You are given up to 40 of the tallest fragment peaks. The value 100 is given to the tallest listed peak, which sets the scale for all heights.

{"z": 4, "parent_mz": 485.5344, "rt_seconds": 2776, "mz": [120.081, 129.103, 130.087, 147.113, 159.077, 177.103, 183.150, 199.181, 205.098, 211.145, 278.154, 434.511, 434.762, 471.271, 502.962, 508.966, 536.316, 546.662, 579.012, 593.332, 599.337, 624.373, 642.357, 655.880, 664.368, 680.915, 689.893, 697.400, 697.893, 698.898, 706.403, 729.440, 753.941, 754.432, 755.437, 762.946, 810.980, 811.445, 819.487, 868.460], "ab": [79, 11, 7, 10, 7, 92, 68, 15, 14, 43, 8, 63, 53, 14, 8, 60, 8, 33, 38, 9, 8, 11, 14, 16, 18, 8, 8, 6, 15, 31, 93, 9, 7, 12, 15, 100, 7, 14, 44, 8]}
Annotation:
y1 +K 147.113
y2 +M 278.154
y10++ 599.337
y11++ +I 655.880
y12++ +T 706.403
y12+++ 471.271
y14++ +LI 819.487
y14+++ 546.662
y15+++ +P 579.012
y15++++ 434.511
b2 +GF 205.098
y1-H2O 129.103
y1-NH3 130.087
y12-H2O++ 697.400
y12-NH3++ 697.893
y14-NH3++ 810.980
a2 177.103
internal PL-CO 183.150
internal PL 211.145
immonium F 120.081
y15++++ iso1 434.762
Hits:
#1 GFPLITITVRGRNVHMK (prob. 0.99)
Calculated mass: 1938.0986 Da
Matched intensity: 67%
Protein: Endoplasmic reticulum aminopeptidase 1 (ERAP1, Q9NZ08)
Residues: 529-545
Species: Homo sapiens

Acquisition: The sample originates from Homo sapiens. The digestion used trypsin. How were the ions fragmented? By HCD.